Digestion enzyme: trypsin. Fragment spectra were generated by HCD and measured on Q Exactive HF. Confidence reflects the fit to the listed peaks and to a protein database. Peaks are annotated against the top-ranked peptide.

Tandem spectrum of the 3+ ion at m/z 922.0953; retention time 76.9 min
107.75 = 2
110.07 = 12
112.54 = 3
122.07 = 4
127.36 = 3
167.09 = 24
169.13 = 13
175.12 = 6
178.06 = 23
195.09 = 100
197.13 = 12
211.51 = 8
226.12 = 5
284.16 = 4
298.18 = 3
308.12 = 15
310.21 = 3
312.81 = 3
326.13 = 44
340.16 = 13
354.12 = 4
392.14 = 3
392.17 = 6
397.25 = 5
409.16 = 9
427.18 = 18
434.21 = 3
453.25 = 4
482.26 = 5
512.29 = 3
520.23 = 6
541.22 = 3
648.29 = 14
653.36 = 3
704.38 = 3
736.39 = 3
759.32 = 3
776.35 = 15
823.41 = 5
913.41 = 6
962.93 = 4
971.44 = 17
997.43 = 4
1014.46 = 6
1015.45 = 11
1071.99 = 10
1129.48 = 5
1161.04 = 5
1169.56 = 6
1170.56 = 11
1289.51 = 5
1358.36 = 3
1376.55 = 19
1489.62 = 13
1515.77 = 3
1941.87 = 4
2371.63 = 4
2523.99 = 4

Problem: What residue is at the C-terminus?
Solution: Arginine, symbol R.

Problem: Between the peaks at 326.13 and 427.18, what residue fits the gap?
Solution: The gap is 101.05, which matches threonine (T), residue mass 101.05.

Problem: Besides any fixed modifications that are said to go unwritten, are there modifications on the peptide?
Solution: Affirmative: carbamidomethylation on C15 and carbamidomethylation on C23.

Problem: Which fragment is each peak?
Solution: 175.12 (y1 +R), 392.17 (y3 +GC(cam)), 520.23 (y4 +Q), 648.29 (y5 +Q), 776.35 (y6 +Q), 913.41 (y7 +H), 1014.46 (y8 +T), 1129.48 (y9 +D), 1289.51 (y10 +C(cam)), 1376.55 (y11 +S), 1489.62 (y12 +L), 1941.87 (y16), 971.44 (y16^2), 1169.56 (y20^2), 195.09 (b2 +GH), 326.13 (b3 +M), 427.18 (b4 +T), 736.39 (b7 +PVL), 823.41 (b8 +S), 759.32 (y6-NH3), 997.43 (y8-NH3), 962.93 (y16-NH3^2), 1161.04 (y20-NH3^2), 308.12 (b3-H2O), 409.16 (b4-H2O), 167.09 (a2), 169.13 (internal PV-CO), 197.13 (internal PV), 226.12 (internal PQ), 298.18 (internal TPV), 310.21 (internal PVL), 340.16 (internal PQN), 397.25 (internal PVLS), 453.25 (internal PQNL), 653.36 (internal PQNLLS), 110.07 (imm(H))

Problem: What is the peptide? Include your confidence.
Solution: GHMTPVLSPQNLLSC(cam)DTHQQQGC(cam)R
P(correct): 99%

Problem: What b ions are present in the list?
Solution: b2, b3, b4, b7 and b8.

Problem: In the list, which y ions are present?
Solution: y1, y3, y4, y5, y6, y7, y8, y9, y10, y11, y12, y16 and y20.